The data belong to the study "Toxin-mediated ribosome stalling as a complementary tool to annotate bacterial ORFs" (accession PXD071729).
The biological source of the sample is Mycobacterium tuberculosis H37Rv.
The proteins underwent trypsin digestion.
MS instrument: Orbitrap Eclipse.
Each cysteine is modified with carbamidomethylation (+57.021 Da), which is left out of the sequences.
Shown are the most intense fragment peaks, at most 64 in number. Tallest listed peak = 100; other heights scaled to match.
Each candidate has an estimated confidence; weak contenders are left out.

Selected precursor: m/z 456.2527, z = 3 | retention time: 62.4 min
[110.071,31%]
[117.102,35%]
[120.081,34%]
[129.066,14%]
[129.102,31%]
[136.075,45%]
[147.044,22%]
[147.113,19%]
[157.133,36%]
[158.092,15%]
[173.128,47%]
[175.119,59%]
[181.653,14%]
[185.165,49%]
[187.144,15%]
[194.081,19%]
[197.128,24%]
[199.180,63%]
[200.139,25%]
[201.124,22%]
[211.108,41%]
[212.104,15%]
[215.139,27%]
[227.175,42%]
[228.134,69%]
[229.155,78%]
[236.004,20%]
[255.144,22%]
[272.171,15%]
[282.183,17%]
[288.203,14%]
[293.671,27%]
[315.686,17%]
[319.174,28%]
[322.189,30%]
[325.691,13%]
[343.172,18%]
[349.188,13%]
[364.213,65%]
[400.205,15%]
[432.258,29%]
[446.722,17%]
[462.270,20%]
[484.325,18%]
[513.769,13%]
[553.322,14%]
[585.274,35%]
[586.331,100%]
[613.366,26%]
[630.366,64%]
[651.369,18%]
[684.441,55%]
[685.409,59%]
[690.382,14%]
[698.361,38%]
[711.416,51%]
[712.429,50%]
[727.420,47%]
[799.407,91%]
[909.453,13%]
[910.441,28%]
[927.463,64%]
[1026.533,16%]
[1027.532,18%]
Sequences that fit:
- VQIVQTLEHSGR | firm
Calculated mass: 1365.7365 Da | Share of listed intensity explained: 28% | Protein's organism: Mycobacterium tuberculosis | Observed mass: 1365.736 Da | Order taken from the database: V1-Q2, E8-H9, S10-G11
Fragment ions:
[110.071,31%] imm H
[117.102,35%] unknown
[120.081,34%] unknown
[129.066,14%] unknown
[129.102,31%] unknown
[136.075,45%] unknown
[147.044,22%] unknown
[147.113,19%] unknown
[157.133,36%] unknown
[158.092,15%] y1-NH3
[173.128,47%] unknown
[175.119,59%] y1
[181.653,14%] unknown
[185.165,49%] unknown
[187.144,15%] unknown
[194.081,19%] unknown
[197.128,24%] unknown
[199.180,63%] unknown
[200.139,25%] a2
[201.124,22%] unknown
[211.108,41%] b2-NH3
[212.104,15%] unknown
[215.139,27%] unknown
[227.175,42%] unknown
[228.134,69%] b2
[229.155,78%] unknown
[236.004,20%] unknown
[255.144,22%] unknown
[272.171,15%] unknown
[282.183,17%] unknown
[288.203,14%] unknown
[293.671,27%] unknown
[315.686,17%] unknown
[319.174,28%] y3
[322.189,30%] unknown
[325.691,13%] unknown
[343.172,18%] unknown
[349.188,13%] unknown
[364.213,65%] unknown
[400.205,15%] y7^2+
[432.258,29%] unknown
[446.722,17%] unknown
[462.270,20%] unknown
[484.325,18%] unknown
[513.769,13%] y9^2+
[553.322,14%] unknown
[585.274,35%] y5
[586.331,100%] unknown
[613.366,26%] unknown
[630.366,64%] unknown
[651.369,18%] unknown
[684.441,55%] unknown
[685.409,59%] unknown
[690.382,14%] unknown
[698.361,38%] y6
[711.416,51%] unknown
[712.429,50%] unknown
[727.420,47%] unknown
[799.407,91%] y7
[909.453,13%] y8-H2O
[910.441,28%] y8-NH3
[927.463,64%] y8
[1026.533,16%] y9
[1027.532,18%] y9 isotope